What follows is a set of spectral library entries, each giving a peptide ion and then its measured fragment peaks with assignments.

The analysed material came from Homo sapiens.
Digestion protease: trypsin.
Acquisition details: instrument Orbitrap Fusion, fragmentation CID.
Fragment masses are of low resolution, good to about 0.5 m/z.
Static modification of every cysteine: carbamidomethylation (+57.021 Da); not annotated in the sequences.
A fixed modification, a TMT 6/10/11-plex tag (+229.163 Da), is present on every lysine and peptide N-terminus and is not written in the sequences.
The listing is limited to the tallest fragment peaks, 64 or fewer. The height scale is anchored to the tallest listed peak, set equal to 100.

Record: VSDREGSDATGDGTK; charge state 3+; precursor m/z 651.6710
* 230.2  3
* 329.3  2
* 344.3  2
* 376.5  7
* 429.0  2
* 430.1  3
* 464.6  2
* 477.4  2 <y2>
* 489.8  7
* 502.2  2
* 516.2  2
* 520.9  2
* 529.3  3
* 531.3  11 <b3>
* 532.3  3 <b3 isotope>
* 534.4  37 <y3>
* 535.4  8 <y3 isotope>
* 536.4  2
* 538.7  83 <b8++>
* 574.1  7
* 580.7  41
* 581.7  3
* 588.3  2
* 597.2  2
* 602.6  4
* 610.6  23
* 611.7  2
* 613.2  2
* 615.6  5
* 616.4  100
* 618.6  2
* 620.0  9
* 624.5  6 <b10++>
* 625.7  3
* 629.3  2
* 630.9  26
* 632.6  5
* 634.0  7 <y11++>
* 635.7  3
* 637.1  15
* 640.0  9
* 642.8  5
* 643.4  5
* 645.8  9 <p-H2O+++>
* 661.4  2
* 701.4  4
* 702.3  2
* 706.3  6 <y5>
* 707.3  3 <y5 isotope>
* 710.1  26
* 710.7  45 <b12++>
* 711.6  13
* 712.4  12
* 798.4  2
* 799.3  3
* 807.2  3
* 812.7  2
* 813.5  4
* 862.5  4
* 878.3  21 <y7>
* 879.3  12 <y7 isotope>
* 880.5  2
* 889.4  14
* 898.4  48
Conf.: very strong

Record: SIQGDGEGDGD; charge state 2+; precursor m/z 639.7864
* 345.1  15 <y4-H2O>
* 363.1  8 <y4>
* 430.3  11 <b2>
* 450.1  6
* 458.7  20
* 487.3  5
* 492.1  4 <y5>
* 531.3  8
* 535.7  6
* 536.4  5
* 544.7  6
* 549.2  14 <y6>
* 558.3  40 <b3>
* 559.2  7 <b3 isotope>
* 564.1  8
* 565.9  5
* 573.2  36
* 574.8  6
* 585.5  6
* 586.3  23
* 587.5  11
* 588.6  5
* 591.0  4
* 593.8  13
* 595.7  5
* 597.9  5
* 599.2  6
* 600.1  7
* 601.0  4
* 602.1  6
* 603.2  6
* 604.1  7
* 607.0  5
* 608.3  71
* 610.2  9
* 612.6  8
* 613.3  12
* 614.9  7
* 615.6  7
* 616.6  7
* 618.2  52
* 619.4  11
* 620.1  6
* 621.8  72
* 623.2  9
* 624.3  9
* 625.2  10
* 626.3  9
* 628.2  9
* 629.3  6
* 630.9  100 <p-H2O++>
* 657.9  4
* 703.0  8
* 721.2  22 <y8>
* 730.1  15
* 731.1  6
* 787.1  8
* 849.2  10 <y9>
* 898.2  6
* 916.2  43
* 917.2  9
* 973.2  8
* 974.2  7
* 1088.2  7
Conf.: very strong